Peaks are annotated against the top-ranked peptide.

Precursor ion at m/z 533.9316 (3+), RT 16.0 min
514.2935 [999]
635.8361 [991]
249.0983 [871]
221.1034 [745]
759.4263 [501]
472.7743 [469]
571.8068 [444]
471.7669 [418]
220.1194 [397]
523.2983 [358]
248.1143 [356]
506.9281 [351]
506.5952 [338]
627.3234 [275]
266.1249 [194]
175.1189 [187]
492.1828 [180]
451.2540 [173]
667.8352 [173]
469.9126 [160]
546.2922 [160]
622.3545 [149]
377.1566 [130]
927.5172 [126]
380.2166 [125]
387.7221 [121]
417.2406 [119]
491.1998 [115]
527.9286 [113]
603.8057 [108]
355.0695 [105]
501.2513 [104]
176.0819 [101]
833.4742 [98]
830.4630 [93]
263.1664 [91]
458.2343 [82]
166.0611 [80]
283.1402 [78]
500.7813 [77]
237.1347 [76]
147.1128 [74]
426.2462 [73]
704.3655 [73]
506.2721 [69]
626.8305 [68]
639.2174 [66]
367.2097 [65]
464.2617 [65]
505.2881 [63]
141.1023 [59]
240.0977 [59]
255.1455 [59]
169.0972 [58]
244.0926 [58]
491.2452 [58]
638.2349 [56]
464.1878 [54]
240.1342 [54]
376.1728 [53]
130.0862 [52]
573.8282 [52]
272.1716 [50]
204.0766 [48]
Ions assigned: 175.12 -> y1, 272.17 -> y2, 426.25 -> y4, 523.30 -> y5, 472.77 -> y9 2+, 546.29 -> y10 2+, 603.81 -> y11 2+, 667.84 -> y12 2+, 491.25 -> y13 3+, 266.12 -> b2, 377.16 -> b6 2+, 255.15 -> y2-NH3, 506.27 -> y5-NH3, 759.43 -> y7-NH3, 380.22 -> y7-NH3 2+, 830.46 -> y8-NH3, 927.52 -> y9-NH3, 464.26 -> y9-NH3 2+, 514.29 -> y10-CH4SO 2+, 571.81 -> y11-CH4SO 2+, 635.84 -> y12-CH4SO 2+, 248.11 -> b2-H2O, 249.10 -> b2-NH3, 376.17 -> b3-H2O, 491.20 -> b4-H2O, 492.18 -> b4-NH3, 638.23 -> b5-H2O, 639.22 -> b5-NH3, 527.93 -> precursor-H2O 3+, 505.29 -> internal PRPPG
Potential peptides:
1. QHQDM[Oxidation]PAPRPPGPR | confident
Modifications: oxidation on M5 | Chemical formula: C67H106N24O20S | Explained intensity: 60% | From protein: Protein sel-1 homolog 1 (SEL1L, Q9UBV2) | Protein positions: 765-778 | Residues the ladder does not order: A7-R9, P11-G12

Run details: The sample under study is from Homo sapiens. The peptides come from proteins digested with trypsin. Dissociation method: HCD.